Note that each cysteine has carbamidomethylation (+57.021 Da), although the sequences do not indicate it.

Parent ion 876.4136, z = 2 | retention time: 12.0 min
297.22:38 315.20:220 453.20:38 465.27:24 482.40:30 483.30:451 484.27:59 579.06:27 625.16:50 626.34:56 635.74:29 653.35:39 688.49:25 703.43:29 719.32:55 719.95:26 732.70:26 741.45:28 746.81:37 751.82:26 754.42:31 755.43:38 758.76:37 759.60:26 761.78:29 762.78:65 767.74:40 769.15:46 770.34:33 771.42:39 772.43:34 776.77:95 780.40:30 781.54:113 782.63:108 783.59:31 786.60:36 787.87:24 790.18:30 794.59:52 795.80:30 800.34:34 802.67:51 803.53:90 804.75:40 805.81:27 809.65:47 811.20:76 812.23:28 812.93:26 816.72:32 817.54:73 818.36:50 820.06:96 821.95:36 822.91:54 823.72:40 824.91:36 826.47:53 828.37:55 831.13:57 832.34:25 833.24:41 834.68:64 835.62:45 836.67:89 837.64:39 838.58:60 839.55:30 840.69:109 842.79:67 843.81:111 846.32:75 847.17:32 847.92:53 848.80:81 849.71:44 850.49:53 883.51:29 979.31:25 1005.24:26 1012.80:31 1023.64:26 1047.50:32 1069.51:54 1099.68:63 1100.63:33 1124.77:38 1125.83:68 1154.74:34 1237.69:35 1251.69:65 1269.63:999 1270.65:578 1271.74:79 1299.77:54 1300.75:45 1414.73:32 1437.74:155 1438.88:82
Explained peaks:
315.20 y3 +PAK
483.30 y5 +PA
883.51 y8 +RED
1099.68 y10 +SE
1299.77 y12 +AE
1414.73 y13 +D
776.77 y14 2+ +H
820.06 y15 2+ +S
453.20 b4
653.35 b6 +AE
1154.74 b10
1269.63 b11 +D
1437.74 b13 +PA
803.53 b15 2+ +PA
1251.69 b11-H2O
484.27 y5 M+1
1100.63 y10 M+1
1270.65 b11 M+1
1300.75 y12 M+1
1438.88 b13 M+1
Proposed sequence: LSHDAESEREDPAPAK
Conf.: 99%
Mass error: +0.3 ppm | Explained intensity: 47% | Source protein: Ras-responsive element-binding protein 1 (RREB1, Q92766) | Protein's organism: Homo sapiens

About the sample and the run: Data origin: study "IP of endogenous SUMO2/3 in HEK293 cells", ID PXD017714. The sample is from Homo sapiens. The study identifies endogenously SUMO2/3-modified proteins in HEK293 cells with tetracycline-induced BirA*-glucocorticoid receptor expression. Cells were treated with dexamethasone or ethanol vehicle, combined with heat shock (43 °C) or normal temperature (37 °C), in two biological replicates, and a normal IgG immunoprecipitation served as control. Recorded for this sample: strain: HEK293 Flp-In T-REx; material: cells; genotype: tetracycline-inducible BirA*-glucocorticoid receptor (wild type GR); treatment: vehicle (ethanol); time: 2 h; temperature: 37 °C (no heat shock); extract: SUMO2/3 immunoprecipitation. Proteolysis: trypsin. Note that the data were acquired on LTQ Orbitrap Elite with CID fragmentation. Fragments were measured at unit resolution, so match them within 0.5 m/z.